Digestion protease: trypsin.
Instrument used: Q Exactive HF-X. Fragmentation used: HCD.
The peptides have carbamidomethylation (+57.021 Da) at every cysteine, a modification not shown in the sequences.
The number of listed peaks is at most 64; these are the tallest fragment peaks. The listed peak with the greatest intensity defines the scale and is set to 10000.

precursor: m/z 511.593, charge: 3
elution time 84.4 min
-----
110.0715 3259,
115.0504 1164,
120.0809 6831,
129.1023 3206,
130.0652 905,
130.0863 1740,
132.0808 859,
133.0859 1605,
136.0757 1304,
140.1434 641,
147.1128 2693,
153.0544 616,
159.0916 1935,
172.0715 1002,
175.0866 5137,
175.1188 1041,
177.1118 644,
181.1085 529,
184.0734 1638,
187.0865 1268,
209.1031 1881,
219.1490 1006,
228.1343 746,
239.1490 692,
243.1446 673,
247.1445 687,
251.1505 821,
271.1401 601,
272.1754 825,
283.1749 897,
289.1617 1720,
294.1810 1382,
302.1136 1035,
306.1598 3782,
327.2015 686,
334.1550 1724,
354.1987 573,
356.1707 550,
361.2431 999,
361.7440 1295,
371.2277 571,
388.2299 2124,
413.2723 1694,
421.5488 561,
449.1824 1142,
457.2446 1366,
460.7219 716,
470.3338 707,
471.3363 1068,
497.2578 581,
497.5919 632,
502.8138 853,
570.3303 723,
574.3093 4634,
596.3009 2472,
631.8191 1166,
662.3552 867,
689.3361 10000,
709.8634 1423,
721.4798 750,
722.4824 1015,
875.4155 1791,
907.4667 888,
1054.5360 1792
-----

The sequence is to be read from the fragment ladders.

The precursor ion at m/z 511.593 carries charge 3+, so its neutral mass is 1531.757 Da.

y ions, from the C-terminus, starting at water plus a proton (19.018):
y1 147.1128: +128.0950 = K
y2 294.1810: +147.0682 = F
y3 457.2446: +163.0636 = Y
y4 570.3303: +113.0857 = L/I
y ion 907.4667: +337.1364 = an unread stretch
y ion 1054.5360: +147.0693 = F
Between the last y ion and the whole peptide (MH+): 478.23 = an unread stretch

From a start of one proton (1.007), the b ions read from the N-terminal end:
b ion 115.0504: +114.0431 = perhaps N, or G + G
b ion 172.0715: +57.0211 = G
b ion 271.1401: +99.0686 = V

Given the precursor mass, the b ion at 271.1401 and the y ion at 1054.5360 break bonds that are 208.10 apart: a gap that may be A + H (this step gives no order)

Putting the steps together: <gap 114.0431>GV<gap 208.10>F<gap 337.1364>LYFK. This is not a full sequence. Mass does not tell L from I, so L stands for either.

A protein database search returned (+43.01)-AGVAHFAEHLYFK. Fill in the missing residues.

(+43.01)-A weighs 114.043, for the gap of 114.0431.
AH weighs 208.096, for the gap of 208.10.
AEH weighs 337.139, for the gap of 337.1364.
The whole peptide comes to 1531.757 Da, against 1531.757 measured.

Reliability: high
Annotated peaks:
110.0715 → H immonium
115.0504 → b1
120.0809 → F immonium
129.1023 → y1-H2O
130.0863 → y1-NH3
136.0757 → Y immonium
147.1128 → y1
172.0715 → b2
228.1343 → int(GVA)
243.1446 → a3
271.1401 → b3
294.1810 → y2
354.1987 → y5²⁺
356.1707 → int(AHF)
421.5488 → y10³⁺
457.2446 → y3
570.3303 → y4
596.3009 → y9²⁺
631.8191 → y10²⁺
709.8634 → y12²⁺
907.4667 → y7
1054.5360 → y8